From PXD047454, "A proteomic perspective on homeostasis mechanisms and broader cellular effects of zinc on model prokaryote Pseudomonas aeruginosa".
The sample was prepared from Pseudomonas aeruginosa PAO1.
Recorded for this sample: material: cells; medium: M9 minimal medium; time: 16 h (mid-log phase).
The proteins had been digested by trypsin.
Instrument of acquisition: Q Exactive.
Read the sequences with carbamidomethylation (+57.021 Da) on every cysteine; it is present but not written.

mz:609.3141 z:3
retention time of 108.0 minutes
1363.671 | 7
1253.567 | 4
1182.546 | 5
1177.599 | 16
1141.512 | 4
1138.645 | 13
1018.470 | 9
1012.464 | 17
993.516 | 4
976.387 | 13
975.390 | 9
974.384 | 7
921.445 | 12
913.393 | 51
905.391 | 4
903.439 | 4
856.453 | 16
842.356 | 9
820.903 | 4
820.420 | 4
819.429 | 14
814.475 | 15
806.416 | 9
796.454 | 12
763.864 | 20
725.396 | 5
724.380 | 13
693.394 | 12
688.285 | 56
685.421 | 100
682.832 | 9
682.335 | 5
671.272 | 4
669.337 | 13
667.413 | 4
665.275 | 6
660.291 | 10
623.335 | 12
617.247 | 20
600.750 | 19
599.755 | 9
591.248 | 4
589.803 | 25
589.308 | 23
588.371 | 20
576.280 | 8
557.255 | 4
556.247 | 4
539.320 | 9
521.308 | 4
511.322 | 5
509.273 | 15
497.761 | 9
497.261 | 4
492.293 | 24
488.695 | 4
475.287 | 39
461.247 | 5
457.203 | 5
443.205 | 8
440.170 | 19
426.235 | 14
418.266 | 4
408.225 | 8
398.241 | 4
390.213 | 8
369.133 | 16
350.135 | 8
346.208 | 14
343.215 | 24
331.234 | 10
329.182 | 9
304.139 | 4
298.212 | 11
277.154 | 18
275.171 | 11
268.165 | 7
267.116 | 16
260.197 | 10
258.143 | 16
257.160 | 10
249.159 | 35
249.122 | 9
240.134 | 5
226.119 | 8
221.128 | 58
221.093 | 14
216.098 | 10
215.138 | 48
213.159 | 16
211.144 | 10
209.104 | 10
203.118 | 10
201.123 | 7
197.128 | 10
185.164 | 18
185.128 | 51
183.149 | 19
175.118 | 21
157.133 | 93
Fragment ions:
y2 +LK: 260.20
y3 +A: 331.23
y4 +S: 418.27
y5 +G: 475.29
y6 +L: 588.37
y7 +P: 685.42
y7^2: 343.22
y8 +E: 814.48
y12: 1138.65
b2 +TF: 249.12
b5 +CAH: 617.25
b6 +A: 688.29
b8 +PG: 842.36
b9 +A: 913.39
b9^2: 457.20
b10 +V: 1012.46
b11 +E: 1141.51
y4-NH3^2: 201.12
y7-H2O: 667.41
y8-H2O: 796.45
a2: 221.13
a6: 660.29
int GSA: 216.10
int APG: 226.12
int LGS-H2O: 240.13
int LGS: 258.14
int PLG: 268.17
int LGSA: 329.18
int CAH: 369.13
int PLGSA: 426.24
int CAHA: 440.17
int PLGSAL: 539.32
Proposed sequence: TFCAHAPGAVEPLGSALK (high)
Molecular formula: C81H128N22O24S; Theoretical neutral mass: 1824.9193 Da; Precursor error: +0.7 ppm; Matched intensity: 41%; Bonds covered: 12 of 17; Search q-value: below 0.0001; Source protein: NADH-quinone oxidoreductase subunit F (nuoF, Q9I0J7); Position in protein: 406-423; Species: Pseudomonas aeruginosa
Likely co-fragmented peptide: AIIYGEPSHYAIYAQK, charge 3, m/z 608.65; its peaks: b2 185.13, y2 275.17, b3 298.21, y3 346.21, y4 509.27, y6 693.39, y7 856.45, y8 993.52, y10 1177.60